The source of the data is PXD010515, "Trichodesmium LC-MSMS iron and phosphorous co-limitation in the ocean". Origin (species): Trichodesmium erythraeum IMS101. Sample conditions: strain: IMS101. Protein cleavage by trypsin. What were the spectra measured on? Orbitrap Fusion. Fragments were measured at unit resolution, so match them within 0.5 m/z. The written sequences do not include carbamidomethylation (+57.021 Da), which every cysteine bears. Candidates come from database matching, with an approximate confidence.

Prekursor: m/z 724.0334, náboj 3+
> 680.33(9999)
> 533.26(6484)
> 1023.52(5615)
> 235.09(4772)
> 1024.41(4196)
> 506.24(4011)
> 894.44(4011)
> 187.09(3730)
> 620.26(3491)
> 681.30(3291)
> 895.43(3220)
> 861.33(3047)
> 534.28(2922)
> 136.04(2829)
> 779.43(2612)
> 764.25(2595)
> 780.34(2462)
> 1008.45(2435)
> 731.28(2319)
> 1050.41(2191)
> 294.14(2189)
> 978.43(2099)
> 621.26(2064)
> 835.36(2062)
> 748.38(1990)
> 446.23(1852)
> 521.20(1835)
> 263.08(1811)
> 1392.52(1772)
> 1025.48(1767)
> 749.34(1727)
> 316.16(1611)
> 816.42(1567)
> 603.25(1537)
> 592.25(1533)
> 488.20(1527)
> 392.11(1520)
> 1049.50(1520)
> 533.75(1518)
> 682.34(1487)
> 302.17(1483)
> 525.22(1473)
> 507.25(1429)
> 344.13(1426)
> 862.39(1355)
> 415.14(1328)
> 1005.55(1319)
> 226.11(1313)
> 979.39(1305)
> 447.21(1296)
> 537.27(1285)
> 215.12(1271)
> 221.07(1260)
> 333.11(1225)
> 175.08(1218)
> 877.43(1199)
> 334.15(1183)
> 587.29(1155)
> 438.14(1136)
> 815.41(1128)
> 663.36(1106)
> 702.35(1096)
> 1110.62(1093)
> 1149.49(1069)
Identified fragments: 294.14 (y2) | 506.24 (y4) | 620.26 (y5) | 748.38 (y6) | 861.33 (y7) | 1008.45 (y8) | 263.08 (b2) | 392.11 (b3) | 764.25 (b6) | 877.43 (b7) | 488.20 (y4-H2O) | 731.28 (y6-NH3) | 235.09 (a2) | 136.04 (Imm-Y) | 507.25 (y4 13C) | 862.39 (y7 13C)
Ranked matches:
  VYEAWDLALTFIQNPDFK | confident, 99%
Chemical formula: C104H148N22O29
Share of listed intensity explained: 27%
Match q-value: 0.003
Protein: Cob(I)yrinic acid a,c-diamide adenosyltransferase (Tery_0786, Q117W8)
Residues: 98-115
Measured neutral mass: 2169.078 Da
Order taken from the database: V1-Y2, A4-D6, A8-T10, P15-D16, F17-K18